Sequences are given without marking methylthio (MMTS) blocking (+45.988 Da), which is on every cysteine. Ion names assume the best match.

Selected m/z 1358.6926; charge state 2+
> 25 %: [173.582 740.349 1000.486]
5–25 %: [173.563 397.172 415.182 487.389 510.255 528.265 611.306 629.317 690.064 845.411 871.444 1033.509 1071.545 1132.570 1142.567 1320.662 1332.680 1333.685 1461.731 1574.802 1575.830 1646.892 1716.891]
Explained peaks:
1033.509  y9
1132.570  y10 +V
1332.680  y12 +TV
1461.731  y13 +E
1574.802  y14 +I
1716.891  y16 +AA
415.182  b4
528.265  b5 +L
629.317  b6 +T
871.444  b8 +EL
1000.486  b9 +E
1142.567  b11 +AA
397.172  b4-H2O
510.255  b5-H2O
611.306  b6-H2O
740.349  b7-H2O
1333.685  y12 isotope
Sequence: [+42.0106]-AAETLTELEAAIETVVSTFFTFAGR
ID confidence: probable
Elemental formula: C123H190N28O41
Calculated monoisotopic mass: 2715.3643 Da
Error: +2.3 ppm
Intensity explained: 62%
Bonds covered: 10 of 24
Source protein: Protein S100-A13 (S100a13, P97352)
Organism: Mus musculus
Neutral mass: 2715.371 Da
Order not shown by the fragments: A1-T4, E7-L8, T14-V15, S17-R25

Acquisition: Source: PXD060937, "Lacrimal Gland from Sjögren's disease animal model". Organism(s): Mus musculus. Sample details: material: lacrimal gland; strain: NOR/LtJ (NOD-derived); health: Sjögren's disease model (dry eye); time: 38 weeks of age; extract: urea lysate, S-Trap tryptic digest. Protein cleavage by trypsin. For these measurements the instrument was Orbitrap Fusion ETD and fragmentation was done by HCD.